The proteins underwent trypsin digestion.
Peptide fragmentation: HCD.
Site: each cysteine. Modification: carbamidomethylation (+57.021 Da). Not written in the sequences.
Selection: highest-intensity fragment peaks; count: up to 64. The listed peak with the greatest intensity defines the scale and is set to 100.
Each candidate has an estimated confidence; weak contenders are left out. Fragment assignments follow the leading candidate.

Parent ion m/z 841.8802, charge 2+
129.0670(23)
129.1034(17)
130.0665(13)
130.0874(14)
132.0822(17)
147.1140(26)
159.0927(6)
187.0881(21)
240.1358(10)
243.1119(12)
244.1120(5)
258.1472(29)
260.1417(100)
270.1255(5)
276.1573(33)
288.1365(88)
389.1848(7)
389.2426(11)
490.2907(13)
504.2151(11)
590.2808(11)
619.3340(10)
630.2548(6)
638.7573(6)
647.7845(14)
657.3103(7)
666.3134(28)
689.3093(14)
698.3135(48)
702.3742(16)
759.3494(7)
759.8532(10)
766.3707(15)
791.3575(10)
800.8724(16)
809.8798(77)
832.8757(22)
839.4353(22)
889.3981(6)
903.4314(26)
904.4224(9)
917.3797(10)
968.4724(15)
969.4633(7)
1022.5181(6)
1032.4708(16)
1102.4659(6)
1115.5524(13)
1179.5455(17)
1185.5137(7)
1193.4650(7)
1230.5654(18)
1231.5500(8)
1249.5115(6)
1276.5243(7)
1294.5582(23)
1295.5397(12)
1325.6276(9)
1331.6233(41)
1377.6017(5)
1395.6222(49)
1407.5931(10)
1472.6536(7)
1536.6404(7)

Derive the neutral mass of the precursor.
Mass (neutral) 1681.746 Da, computed as (m/z − 1.00728) × 2.

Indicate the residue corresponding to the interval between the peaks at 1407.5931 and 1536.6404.
Difference 129.0473, in line with glutamate (E) (residue mass 129.0426).

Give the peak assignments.
147.1140 = y(1), 276.1573 = y(2), 389.2426 = y(3), 490.2907 = y(4), 619.3340 = y(5), 766.3707 = y(6), 903.4314 = y(7), 1032.4708 = y(8), 1179.5455 = y(9), 590.2808 = y(9)++, 647.7845 = y(10)++, 1395.6222 = y(11), 698.3135 = y(11)++, 791.3575 = y(12)++, 288.1365 = b(2), 389.1848 = b(3), 504.2151 = b(4), 917.3797 = b(7), 1193.4650 = b(9), 1407.5931 = b(11), 1536.6404 = b(12), 129.1034 = y(1)-H2O, 130.0874 = y(1)-NH3, 258.1472 = y(2)-H2O, 702.3742 = y(6)-CH4SO, 839.4353 = y(7)-CH4SO, 968.4724 = y(8)-CH4SO, 1115.5524 = y(9)-CH4SO, 1230.5654 = y(10)-CH4SO, 1331.6233 = y(11)-CH4SO, 1377.6017 = y(11)-H2O, 666.3134 = y(11)-CH4SO++, 689.3093 = y(11)-H2O++, 759.3494 = y(12)-CH4SO++, 270.1255 = b(2)-H2O, 638.7573 = b(10)-H2O++, 260.1417 = a(2), 809.8798 = precursor-CH4SO++, 832.8757 = precursor-H2O++, 159.0927 = immonium W, 759.8532 = y(12)-CH4SO++ 13C

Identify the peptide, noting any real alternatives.
TWTDFEHM(ox)ETIEK
Chance of being right: 99%

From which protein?
Zinc finger CCCH-type antiviral protein 1 (ZC3HAV1, Q7Z2W4), residues 545 to 557.